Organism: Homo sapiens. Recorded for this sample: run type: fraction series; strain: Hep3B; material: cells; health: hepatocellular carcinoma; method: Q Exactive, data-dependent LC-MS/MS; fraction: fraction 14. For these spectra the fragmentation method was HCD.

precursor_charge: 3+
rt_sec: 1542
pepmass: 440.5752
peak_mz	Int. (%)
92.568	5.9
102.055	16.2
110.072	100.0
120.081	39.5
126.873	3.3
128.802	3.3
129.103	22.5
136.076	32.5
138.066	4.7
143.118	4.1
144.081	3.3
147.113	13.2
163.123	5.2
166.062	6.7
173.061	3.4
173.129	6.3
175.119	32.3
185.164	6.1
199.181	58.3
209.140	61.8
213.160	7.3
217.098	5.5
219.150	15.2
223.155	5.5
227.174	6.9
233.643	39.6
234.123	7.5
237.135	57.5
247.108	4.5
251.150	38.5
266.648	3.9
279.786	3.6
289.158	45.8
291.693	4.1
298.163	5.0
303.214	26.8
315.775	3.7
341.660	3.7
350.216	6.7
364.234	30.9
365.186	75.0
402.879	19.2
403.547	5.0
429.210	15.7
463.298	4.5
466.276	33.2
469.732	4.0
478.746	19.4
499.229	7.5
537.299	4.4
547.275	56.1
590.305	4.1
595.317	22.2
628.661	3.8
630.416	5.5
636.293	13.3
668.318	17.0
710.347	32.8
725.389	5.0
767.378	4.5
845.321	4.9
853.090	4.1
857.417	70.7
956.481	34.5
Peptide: LLHVFDEYKR
Confidence in the match: very high, 99%
Modifications: none
Chemical formula: C62H94N16O16
Monoisotopic mass: 1318.7034 Da
Mass error: +0.3 ppm
Explained intensity: 82%
Backbone bonds with an ion: 9 of 9
Source protein: Annexin A4 (ANXA4, P09525)
Residues: 205-214
Protein's organism: Homo sapiens
Observed mass: 1318.704 Da
Peak assignments: {"imm H": 110.072, "y8^3": 365.186, "y6": 857.417, "internal HV-28": 209.140, "a2": 199.181, "internal HV": 237.135, "y8^2": 547.275, "y4-18^2": 289.158, "y3^2": 233.643, "imm F": 120.081, "internal LH": 251.150, "y7": 956.481, "y3": 466.276, "y5": 710.347, "imm Y": 136.076, "y1": 175.119, "b3": 364.234, "y2": 303.214, "y4": 595.317, "y7^2": 478.746, "y9^3": 402.879, "imm E": 102.055, "y6^2": 429.210, "internal HVFD": 499.229, "b2": 227.174, "internal LHV": 350.216, "internal LH-28": 223.155, "b6": 725.389, "y4^2": 298.163, "b4": 463.298, "y7-18^2": 469.732}